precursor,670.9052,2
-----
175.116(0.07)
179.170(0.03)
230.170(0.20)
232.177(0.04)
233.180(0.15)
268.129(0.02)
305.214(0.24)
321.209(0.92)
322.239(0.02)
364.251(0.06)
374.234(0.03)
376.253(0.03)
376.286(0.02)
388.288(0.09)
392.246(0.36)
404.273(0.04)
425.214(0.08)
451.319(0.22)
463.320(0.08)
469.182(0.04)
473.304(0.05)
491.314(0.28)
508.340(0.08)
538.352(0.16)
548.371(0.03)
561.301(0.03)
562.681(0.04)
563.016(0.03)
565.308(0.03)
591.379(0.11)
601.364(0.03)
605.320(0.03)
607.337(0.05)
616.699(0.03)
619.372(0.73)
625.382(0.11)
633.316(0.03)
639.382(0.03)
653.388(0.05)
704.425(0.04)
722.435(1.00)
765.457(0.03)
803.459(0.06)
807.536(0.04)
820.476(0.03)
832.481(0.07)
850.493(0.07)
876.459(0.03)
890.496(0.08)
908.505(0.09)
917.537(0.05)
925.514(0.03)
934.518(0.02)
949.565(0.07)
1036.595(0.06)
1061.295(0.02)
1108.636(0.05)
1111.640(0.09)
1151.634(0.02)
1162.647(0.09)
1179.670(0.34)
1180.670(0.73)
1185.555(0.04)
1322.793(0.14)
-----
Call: (+304.21)-SVQPSSK(+304.21)
Confidence: high, 99%
Next best: none
Modifications: a TMTpro tag on the N-terminus and a TMTpro tag on K7; Molecular formula: C46[13C]14H103N11[15N]4O18; Calculated mass: 1339.7957 Da; Mass error: +0.1 ppm; Share of listed intensity explained: 48%; Bond coverage: 6 of 6; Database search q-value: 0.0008; Residues whose order the peaks leave open: none
Peak annotations: 305.214 [intact tag], 364.251 [a1], 392.246 [b1], 451.319 [y1], 463.320 [a2], 473.304 [b2-H2O], 491.314 [b2], 538.352 [y2], 591.379 [a3], 601.364 [b3-H2O], 619.372 [b3], 625.382 [y3], 704.425 [y4-H2O], 722.435 [y4], 803.459 [b5], 832.481 [y5-H2O], 850.493 [y5], 890.496 [b6], 949.565 [y6]

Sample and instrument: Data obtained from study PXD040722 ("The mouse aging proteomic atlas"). The sample comes from Mus musculus. Conditions of this sample: strain: C57BL/6J; genotype: wild type; mixed in run: ages 6, 15, 24 and 30 months. Proteins were proteolysed with trypsin. Instrument: Orbitrap Fusion Lumos.